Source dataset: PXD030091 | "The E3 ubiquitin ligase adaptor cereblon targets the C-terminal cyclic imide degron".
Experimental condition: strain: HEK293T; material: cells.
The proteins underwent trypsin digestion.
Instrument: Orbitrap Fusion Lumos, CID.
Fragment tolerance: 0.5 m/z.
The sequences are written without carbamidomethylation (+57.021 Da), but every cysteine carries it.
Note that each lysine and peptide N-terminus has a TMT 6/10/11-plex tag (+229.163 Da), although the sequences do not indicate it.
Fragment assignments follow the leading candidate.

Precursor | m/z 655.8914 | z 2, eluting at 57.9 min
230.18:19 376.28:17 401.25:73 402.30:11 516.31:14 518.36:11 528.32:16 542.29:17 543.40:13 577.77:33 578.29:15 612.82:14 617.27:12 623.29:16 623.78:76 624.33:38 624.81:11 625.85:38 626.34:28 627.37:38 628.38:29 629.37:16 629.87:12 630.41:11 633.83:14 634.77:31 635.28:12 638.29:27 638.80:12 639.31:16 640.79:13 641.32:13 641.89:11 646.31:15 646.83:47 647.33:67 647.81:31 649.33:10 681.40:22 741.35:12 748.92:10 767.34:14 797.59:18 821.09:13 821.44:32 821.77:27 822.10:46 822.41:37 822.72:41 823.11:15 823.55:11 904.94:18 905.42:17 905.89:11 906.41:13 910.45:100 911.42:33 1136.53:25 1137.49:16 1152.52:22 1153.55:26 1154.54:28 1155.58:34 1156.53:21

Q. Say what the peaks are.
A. 401.25 (y3), 402.30 (y3+i), 516.31 (y4), 542.29 (a3), 626.34 (y5-H2O), 646.83 (p-H2O²⁺), 649.33 (b4-H2O), 741.35 (y6), 910.45 (b6), 911.42 (b6+i), 1136.53 (b8), 1137.49 (b8+i)

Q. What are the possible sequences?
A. SPRPQDLIR (90%)

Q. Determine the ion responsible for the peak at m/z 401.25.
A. You are looking at y3 at m/z 401.25, which corresponds to the last 3 residues (LIR), charge 1+.

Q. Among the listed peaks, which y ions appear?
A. y3, y4 and y6.

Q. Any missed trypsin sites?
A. None present.